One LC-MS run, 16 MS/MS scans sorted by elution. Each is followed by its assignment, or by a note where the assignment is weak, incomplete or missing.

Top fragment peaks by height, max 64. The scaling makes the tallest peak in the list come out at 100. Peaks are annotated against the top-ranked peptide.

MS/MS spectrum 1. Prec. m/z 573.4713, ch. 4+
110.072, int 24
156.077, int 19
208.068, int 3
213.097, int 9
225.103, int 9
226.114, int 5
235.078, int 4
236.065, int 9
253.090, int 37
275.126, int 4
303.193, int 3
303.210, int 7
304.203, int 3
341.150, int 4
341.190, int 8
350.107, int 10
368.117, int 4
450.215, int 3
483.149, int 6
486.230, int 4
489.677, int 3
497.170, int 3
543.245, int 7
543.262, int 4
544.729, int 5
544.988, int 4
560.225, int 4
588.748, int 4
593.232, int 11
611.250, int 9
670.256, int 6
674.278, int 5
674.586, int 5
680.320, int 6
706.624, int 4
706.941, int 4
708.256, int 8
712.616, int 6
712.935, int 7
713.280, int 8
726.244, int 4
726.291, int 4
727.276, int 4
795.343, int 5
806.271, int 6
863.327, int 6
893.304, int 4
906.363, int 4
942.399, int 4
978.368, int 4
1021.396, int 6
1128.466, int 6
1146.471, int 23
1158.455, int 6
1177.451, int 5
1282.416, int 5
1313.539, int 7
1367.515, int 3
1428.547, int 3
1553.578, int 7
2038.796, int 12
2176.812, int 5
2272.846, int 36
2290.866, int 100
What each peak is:
156.077	y1+
341.190	y2+
543.245	y4+
680.320	y5+
795.343	y6+
588.748	y9++
1313.539	y10+
1428.547	y11+
2038.796	y16+
253.090	b2+
368.117	b3+
483.149	b4+
611.250	b5+
863.327	b7+
978.368	b8+
489.677	b8++
1367.515	b11+
712.616	b17+++
906.363	y7-H2O+
1021.396	y8-H2O+
1158.455	y9-H2O+
350.107	b3-H2O+
593.232	b5-H2O+
708.256	b6-H2O+
225.103	a2+
275.126	internal HH
110.072	immonium H
Interpretation: DHDDKDHDHHDEDHSDK[Carbamidomethyl]H
Confidence: 0.35
Close rivals: DHDDKDHDHHDEDH[Carbamidomethyl]SDKH [0.25]; DHDDKDHDHHDEDHSDKH[Carbamidomethyl] [0.10]
These differ only in where the modification sits.

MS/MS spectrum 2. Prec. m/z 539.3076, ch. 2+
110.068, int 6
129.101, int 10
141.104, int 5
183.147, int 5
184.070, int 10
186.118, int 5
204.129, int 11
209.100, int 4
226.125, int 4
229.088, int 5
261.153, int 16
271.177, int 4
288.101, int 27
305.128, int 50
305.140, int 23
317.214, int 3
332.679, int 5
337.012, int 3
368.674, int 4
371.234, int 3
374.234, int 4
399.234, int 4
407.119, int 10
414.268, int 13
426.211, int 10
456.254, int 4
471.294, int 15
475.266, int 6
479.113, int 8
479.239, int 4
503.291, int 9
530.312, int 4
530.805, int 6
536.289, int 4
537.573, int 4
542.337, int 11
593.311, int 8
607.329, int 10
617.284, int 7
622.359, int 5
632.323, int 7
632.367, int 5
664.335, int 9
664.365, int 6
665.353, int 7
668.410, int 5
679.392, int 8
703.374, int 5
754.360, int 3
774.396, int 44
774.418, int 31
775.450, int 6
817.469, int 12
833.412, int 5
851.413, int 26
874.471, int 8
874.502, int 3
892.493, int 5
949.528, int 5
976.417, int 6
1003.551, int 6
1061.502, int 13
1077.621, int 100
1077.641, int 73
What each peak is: no ion series assigned
Interpretation: none found

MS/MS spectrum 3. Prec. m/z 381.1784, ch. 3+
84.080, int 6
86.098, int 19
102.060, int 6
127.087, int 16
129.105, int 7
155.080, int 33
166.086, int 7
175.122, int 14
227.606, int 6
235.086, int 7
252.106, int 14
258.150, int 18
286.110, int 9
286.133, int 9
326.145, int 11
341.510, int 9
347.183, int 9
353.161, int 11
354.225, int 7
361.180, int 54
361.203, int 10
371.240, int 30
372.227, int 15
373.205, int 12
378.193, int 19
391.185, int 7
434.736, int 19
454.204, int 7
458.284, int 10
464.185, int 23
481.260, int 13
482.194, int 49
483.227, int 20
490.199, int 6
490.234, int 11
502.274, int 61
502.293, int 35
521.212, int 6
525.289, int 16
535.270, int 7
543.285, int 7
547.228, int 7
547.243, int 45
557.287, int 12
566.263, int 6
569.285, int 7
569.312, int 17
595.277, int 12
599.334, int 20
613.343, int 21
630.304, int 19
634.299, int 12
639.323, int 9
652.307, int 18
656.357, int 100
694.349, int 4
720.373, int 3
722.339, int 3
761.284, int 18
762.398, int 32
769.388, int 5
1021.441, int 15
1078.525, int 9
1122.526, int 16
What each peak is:
175.122	y1+
361.180	y3+
490.234	y4+
547.243	y5+
252.106	b2+
353.161	b3+
482.194	b4+
595.277	b5+
652.307	b6+
391.185	b7++
464.185	b4-H2O+
634.299	b6-H2O+
454.204	a4+
86.098	immonium L/I
Interpretation: [Carbamidomethyl]-GHTELGEGER
Confidence: 0.35
Close rivals: GH[Carbamidomethyl]TELGEGER [0.35]
These differ only in where the modification sits.

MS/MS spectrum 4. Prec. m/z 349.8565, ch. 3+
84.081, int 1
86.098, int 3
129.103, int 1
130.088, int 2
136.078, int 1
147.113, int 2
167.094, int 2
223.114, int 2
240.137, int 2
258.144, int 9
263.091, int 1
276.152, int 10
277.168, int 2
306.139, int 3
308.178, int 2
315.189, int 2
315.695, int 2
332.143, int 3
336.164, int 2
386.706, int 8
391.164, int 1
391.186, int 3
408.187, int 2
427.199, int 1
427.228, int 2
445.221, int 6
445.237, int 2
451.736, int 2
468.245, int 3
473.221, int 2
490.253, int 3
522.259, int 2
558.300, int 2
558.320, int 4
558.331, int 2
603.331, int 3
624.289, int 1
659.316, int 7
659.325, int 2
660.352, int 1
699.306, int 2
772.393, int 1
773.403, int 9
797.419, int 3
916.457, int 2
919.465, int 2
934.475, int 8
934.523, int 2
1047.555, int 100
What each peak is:
147.113	y1+
276.152	y2+
391.186	y3+
490.253	y4+
603.331	y5+
797.419	y6+
934.475	y7+
445.237	b3+
558.320	b4+
386.706	b6++
129.103	y1-H2O+
130.088	y1-NH3+
258.144	y2-H2O+
473.221	y4-NH3+
916.457	y7-H2O+
427.228	b3-H2O+
1047.555	parent+
84.081	immonium K-NH3
86.098	immonium L/I
Interpretation: LHH[Carbamidomethyl]LVDEK
Confidence: 0.35
Close rivals: [Carbamidomethyl]-LHHLVDEK [0.25]; LH[Carbamidomethyl]HLVDEK [0.15]
These differ only in where the modification sits.

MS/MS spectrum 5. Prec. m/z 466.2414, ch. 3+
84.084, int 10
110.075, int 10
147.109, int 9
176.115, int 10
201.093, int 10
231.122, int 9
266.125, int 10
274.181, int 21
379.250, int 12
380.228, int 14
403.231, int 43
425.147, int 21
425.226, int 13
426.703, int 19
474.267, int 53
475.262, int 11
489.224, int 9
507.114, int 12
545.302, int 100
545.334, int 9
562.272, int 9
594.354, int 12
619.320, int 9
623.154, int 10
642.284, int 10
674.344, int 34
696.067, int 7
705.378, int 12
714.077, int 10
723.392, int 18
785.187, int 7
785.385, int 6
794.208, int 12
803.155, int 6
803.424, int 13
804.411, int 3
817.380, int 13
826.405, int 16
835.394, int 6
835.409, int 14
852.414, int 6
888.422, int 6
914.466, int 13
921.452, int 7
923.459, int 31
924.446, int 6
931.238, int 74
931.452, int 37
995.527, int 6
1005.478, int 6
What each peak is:
403.231	y3+
474.267	y4+
545.302	y5+
674.344	y6+
379.250	b3+
723.392	b6+
852.414	b7+
923.459	b8+
562.272	b10++
785.385	y7-H2O+
705.378	b6-H2O+
835.394	b7-NH3+
Interpretation: KHLTNEEAAEVR
Confidence: 0.99
Modified residues: none
Intensity explained: 40%
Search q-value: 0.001
Termini: one end was not made by the enzyme

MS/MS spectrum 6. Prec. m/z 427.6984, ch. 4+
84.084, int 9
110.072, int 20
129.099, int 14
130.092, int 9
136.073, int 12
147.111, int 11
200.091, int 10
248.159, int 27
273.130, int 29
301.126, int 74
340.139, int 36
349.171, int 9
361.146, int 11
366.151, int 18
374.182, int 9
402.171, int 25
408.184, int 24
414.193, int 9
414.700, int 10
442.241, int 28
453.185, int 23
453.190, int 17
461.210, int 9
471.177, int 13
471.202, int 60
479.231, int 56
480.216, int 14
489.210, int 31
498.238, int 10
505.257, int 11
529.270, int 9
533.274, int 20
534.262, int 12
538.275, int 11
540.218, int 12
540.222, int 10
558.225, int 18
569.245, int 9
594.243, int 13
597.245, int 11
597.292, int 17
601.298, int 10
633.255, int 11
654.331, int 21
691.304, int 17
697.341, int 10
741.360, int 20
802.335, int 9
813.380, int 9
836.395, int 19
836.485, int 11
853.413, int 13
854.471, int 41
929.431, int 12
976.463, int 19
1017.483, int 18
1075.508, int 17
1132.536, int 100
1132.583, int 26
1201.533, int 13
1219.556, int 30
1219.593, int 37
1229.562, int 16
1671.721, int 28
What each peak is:
147.111	y1+
248.159	y2+
408.184	y3+
479.231	y4+
594.243	y5+
691.304	y6+
976.463	y8+
1075.508	y9+
1132.536	y10+
1219.556	y11+
301.126	b2+
402.171	b3+
489.210	b4+
633.255	b6+
1017.483	b9+
1229.562	b11+
461.210	y4-H2O+
802.335	y7-H2O+
480.216	y8-NH3++
1201.533	y11-H2O+
471.202	b4-H2O+
558.225	b5-H2O+
273.130	a2+
374.182	a3+
442.241	internal GVRE
110.072	immonium H
136.073	immonium Y
Interpretation: HYTSSGVREPDAC[Carbamidomethyl]TK
Confidence: 0.75

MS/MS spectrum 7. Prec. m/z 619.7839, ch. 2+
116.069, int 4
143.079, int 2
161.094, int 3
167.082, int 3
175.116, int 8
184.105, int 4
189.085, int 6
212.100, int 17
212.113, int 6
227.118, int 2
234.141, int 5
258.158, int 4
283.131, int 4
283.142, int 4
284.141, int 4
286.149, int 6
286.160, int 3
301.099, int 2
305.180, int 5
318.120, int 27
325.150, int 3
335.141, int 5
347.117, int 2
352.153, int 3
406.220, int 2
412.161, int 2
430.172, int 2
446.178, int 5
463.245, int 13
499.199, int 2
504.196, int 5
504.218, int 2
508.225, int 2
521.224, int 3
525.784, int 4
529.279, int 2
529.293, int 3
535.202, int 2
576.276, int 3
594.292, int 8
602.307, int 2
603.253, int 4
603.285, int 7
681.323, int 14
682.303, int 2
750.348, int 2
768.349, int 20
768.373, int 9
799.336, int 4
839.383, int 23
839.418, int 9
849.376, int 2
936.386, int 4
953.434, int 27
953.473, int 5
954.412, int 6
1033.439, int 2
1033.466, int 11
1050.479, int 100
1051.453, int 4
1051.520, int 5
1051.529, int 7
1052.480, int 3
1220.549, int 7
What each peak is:
234.141	y2+
305.180	y3+
406.220	y4+
463.245	y5+
594.292	y6+
681.323	y7+
768.349	y8+
839.383	y9+
576.276	y6-H2O+
750.348	y8-H2O+
Interpretation: [Carbamidomethyl]-SAPSASSMGTASK
Confidence: 0.75

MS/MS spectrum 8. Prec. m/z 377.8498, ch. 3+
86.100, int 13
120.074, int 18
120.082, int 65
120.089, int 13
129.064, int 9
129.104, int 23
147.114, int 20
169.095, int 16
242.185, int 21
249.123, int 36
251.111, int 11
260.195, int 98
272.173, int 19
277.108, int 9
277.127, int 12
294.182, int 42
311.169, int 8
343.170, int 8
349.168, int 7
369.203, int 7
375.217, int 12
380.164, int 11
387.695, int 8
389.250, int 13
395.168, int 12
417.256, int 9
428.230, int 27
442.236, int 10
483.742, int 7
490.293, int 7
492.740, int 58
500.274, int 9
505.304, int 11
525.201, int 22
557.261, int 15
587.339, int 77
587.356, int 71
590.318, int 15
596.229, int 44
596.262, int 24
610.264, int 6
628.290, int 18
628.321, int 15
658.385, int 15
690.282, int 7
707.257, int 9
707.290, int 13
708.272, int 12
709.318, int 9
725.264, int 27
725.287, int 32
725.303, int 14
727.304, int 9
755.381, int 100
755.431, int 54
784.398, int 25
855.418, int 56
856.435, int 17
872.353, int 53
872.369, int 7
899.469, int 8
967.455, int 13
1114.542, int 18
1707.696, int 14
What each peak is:
147.114	y1+
260.195	y2+
375.217	y3+
590.318	y5+
784.398	y6+
855.418	y7+
492.740	y8++
872.353	b7+
242.185	y2-H2O+
967.455	y8-NH3+
483.742	y8-H2O++
249.123	a2+
395.168	internal EAH[Carbamidomethyl]
525.201	internal H[Carbamidomethyl]NTD
120.082	immonium F
Interpretation: FEAH[Carbamidomethyl]NTDLK
Confidence: 0.85
Modified residues: carbamidomethylation on H4
Intensity explained: 35%
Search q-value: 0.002

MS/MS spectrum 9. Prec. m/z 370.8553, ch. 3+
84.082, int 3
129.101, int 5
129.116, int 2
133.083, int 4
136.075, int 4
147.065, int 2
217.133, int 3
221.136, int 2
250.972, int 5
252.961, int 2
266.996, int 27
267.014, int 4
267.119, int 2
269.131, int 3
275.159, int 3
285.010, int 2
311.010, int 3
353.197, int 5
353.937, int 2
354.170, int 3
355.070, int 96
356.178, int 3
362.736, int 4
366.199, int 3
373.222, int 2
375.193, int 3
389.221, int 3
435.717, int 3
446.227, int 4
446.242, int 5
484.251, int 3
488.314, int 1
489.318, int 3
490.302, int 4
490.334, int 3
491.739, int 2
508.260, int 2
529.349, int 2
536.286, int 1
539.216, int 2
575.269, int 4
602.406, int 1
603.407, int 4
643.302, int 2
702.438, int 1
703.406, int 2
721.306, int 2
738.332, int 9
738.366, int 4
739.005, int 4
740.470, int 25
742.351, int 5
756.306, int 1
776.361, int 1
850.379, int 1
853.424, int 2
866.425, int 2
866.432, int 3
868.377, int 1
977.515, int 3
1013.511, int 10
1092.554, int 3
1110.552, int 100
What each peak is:
389.221	y3+
446.242	y4+
575.269	y5+
738.332	y6+
866.432	y7+
1013.511	y8+
373.222	b3+
536.286	b4+
129.101	y1-H2O+
721.306	y6-NH3+
217.133	a2+
1110.552	parent+
136.075	immonium Y
Interpretation: PFKYEGNQK
Confidence: 0.85
Modified residues: none
Intensity explained: 36%
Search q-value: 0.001

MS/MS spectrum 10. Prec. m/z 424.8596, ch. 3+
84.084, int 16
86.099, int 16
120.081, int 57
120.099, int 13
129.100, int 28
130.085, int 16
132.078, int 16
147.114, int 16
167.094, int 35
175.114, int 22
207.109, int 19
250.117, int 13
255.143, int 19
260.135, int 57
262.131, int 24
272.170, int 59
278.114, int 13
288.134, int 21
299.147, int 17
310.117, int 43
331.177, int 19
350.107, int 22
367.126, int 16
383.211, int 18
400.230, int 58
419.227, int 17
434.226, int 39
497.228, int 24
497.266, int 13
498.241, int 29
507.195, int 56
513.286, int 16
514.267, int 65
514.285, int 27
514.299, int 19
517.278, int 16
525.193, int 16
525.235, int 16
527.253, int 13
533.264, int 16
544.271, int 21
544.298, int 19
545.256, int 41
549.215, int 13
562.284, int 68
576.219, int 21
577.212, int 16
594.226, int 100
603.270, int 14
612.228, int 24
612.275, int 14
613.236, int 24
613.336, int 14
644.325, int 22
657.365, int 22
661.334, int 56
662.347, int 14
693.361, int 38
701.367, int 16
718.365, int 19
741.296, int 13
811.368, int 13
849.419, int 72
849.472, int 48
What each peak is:
272.170	y2+
400.230	y3+
514.267	y4+
661.334	y5+
331.177	y5++
849.419	y7+
310.117	b2+
612.228	b6+
255.143	y2-NH3+
383.211	y3-NH3+
644.325	y5-NH3+
507.195	b5-H2O+
594.226	b6-H2O+
741.296	b7-H2O+
167.094	a1+
120.081	immonium F
Interpretation: H[Carbamidomethyl]DGGTSFNQPR
Confidence: 0.50
Close rivals: HD[Carbamidomethyl]GGTSFNQPR [0.10]; [Carbamidomethyl]-HDGGTSFNQPR [0.10]
These differ only in where the modification sits.

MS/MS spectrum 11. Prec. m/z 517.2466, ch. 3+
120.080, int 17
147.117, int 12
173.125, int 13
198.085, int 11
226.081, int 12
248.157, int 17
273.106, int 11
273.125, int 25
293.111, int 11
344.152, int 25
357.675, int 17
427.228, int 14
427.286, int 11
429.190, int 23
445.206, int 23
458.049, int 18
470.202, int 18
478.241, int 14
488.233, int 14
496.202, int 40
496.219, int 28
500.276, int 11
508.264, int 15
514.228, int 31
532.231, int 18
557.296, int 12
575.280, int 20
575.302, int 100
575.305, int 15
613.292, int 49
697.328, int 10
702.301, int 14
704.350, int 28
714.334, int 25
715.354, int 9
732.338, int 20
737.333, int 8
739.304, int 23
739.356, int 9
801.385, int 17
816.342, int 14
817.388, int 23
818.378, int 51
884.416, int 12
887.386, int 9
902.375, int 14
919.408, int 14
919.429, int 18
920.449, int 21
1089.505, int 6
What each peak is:
248.157	y2+
478.241	y4+
575.302	y5+
704.350	y6+
818.378	y7+
919.429	y8+
273.125	b2+
344.152	b3+
445.206	b4+
532.231	b5+
732.338	b7+
557.296	y5-H2O+
514.228	b5-H2O+
613.292	b6-H2O+
714.334	b7-H2O+
Interpretation: [Carbamidomethyl]-SQATSVTNEPTETK
Confidence: 0.75

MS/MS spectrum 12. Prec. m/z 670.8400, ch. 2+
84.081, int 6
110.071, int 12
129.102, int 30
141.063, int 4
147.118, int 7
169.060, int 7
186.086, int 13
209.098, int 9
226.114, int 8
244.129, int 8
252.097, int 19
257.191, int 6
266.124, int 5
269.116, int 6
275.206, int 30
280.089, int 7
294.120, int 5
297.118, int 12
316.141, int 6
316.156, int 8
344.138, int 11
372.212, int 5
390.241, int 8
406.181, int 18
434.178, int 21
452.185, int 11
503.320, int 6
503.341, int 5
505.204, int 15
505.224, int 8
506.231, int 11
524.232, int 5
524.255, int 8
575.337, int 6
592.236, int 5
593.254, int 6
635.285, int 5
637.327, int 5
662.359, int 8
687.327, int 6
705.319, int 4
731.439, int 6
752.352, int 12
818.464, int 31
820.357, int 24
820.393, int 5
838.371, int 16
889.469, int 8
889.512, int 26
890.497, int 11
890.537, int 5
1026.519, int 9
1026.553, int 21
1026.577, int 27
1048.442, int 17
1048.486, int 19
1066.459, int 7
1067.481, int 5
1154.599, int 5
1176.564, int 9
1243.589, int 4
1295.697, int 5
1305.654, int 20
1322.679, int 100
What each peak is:
275.206	y2+
390.241	y3+
503.320	y4+
731.439	y6+
818.464	y7+
889.512	y8+
1026.553	y9+
1154.599	y10+
452.185	b3+
838.371	b7+
1066.459	b9+
129.102	y1-H2O+
297.118	b2-H2O+
434.178	b3-H2O+
505.224	b4-H2O+
592.236	b5-H2O+
705.319	b6-H2O+
820.357	b7-H2O+
1048.486	b9-H2O+
1176.564	b10-H2O+
84.081	immonium K-NH3
110.071	immonium H
Interpretation: E[Carbamidomethyl]QHASLDLDKK
Confidence: 0.55
Close rivals: [Carbamidomethyl]-EQHASLDLDKK [0.30]
These differ only in where the modification sits.

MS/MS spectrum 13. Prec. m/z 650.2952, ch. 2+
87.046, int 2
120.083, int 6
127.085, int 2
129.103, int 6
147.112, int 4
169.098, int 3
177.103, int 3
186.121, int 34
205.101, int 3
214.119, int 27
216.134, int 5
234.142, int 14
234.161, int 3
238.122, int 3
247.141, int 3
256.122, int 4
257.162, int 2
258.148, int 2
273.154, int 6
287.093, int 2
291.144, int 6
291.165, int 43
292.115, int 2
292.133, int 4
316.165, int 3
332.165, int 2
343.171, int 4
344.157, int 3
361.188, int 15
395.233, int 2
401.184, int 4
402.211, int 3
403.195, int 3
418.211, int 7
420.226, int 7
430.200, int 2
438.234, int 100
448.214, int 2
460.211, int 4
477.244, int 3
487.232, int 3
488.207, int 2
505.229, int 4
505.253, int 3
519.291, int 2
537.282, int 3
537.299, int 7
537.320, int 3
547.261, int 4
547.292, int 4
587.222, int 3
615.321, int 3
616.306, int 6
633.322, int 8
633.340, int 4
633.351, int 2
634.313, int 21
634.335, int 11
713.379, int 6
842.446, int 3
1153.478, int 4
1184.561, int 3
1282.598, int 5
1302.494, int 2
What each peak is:
147.112	y1+
713.379	y6+
1184.561	y10+
287.093	b3+
587.222	b5+
1153.478	b10+
129.103	y1-H2O+
257.162	y2-H2O+
258.148	y2-NH3+
Interpretation: N[Deamidated]GNYHGIMHQK
Confidence: 0.30

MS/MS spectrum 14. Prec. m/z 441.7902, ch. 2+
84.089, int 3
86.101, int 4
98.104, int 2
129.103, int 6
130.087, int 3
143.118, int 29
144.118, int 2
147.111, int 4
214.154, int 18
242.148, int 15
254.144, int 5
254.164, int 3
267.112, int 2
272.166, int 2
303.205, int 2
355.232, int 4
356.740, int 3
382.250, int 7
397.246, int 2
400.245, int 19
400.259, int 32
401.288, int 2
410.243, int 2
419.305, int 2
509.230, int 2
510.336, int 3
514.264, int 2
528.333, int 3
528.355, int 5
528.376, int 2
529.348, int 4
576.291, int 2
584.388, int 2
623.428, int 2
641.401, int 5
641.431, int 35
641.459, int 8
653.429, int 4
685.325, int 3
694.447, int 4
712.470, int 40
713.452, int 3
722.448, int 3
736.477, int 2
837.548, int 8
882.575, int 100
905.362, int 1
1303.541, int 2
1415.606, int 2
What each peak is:
147.111	y1+
303.205	y3+
400.259	y4+
528.355	y5+
641.431	y6+
712.470	y7+
356.740	y7++
242.148	b2+
355.232	b3+
736.477	b7+
129.103	y1-H2O+
130.087	y1-NH3+
143.118	a1+
214.154	a2+
882.575	parent+
Interpretation: [Carbamidomethyl]-IALKPGVK
Confidence: 0.80

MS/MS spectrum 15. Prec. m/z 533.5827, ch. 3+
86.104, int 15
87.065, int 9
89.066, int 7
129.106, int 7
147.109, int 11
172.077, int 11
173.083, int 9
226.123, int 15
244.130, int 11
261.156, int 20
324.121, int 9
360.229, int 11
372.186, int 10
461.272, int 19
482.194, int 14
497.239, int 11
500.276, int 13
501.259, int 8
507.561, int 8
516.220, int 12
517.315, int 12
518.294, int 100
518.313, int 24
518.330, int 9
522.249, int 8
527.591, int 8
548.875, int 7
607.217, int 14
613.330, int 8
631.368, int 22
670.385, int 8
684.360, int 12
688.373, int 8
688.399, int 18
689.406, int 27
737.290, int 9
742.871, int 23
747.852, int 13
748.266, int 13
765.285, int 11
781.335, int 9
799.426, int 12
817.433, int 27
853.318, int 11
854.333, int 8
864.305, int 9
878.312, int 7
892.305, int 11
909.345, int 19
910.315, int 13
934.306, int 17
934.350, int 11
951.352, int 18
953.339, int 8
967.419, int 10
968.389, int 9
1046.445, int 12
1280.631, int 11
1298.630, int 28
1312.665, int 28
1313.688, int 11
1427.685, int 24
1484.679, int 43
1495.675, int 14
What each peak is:
261.156	y2+
360.229	y3+
461.272	y4+
518.294	y5+
631.368	y6+
688.399	y7+
817.433	y8+
1427.685	y14+
968.389	b9+
244.130	y2-NH3+
500.276	y5-H2O+
501.259	y5-NH3+
670.385	y7-H2O+
799.426	y8-H2O+
607.217	b5-NH3+
765.285	b7-NH3+
951.352	b9-NH3+
527.591	parent-H2O+++
372.186	internal GTVN
Interpretation: [Carbamidomethyl]-NGEEHSAEGLGTVNK
Confidence: 0.65
Close rivals: NGEEH[Carbamidomethyl]SAEGLGTVNK [0.05]
These differ only in where the modification sits.

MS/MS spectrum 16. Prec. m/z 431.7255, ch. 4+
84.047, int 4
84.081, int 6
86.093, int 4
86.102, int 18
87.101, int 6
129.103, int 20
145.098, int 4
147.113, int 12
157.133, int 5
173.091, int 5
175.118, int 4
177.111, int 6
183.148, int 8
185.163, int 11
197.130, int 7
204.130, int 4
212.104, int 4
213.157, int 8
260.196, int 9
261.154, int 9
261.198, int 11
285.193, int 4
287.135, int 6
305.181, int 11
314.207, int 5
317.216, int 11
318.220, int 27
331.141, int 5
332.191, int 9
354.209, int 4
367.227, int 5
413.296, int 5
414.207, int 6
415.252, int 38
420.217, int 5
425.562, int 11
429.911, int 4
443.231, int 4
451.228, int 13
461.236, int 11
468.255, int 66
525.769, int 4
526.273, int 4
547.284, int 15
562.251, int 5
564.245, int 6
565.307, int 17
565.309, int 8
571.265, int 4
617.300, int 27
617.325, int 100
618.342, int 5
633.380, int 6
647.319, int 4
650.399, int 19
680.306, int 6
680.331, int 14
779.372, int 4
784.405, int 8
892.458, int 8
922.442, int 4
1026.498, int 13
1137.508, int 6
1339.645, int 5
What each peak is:
147.113	y1+
204.130	y2+
305.181	y3+
420.217	y4+
784.405	y7+
1026.498	y9+
1339.645	y12+
213.157	b2+
314.207	b3+
129.103	y1-H2O+
1137.508	y10-NH3+
367.227	b4-H2O+
185.163	a2+
84.081	immonium K-NH3
Interpretation: IVTANAQNQHNLDTGK
Confidence: 0.80

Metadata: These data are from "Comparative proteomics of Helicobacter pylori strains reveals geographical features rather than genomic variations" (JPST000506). The sample: organism: Helicobacter pylori. Digested with trypsin.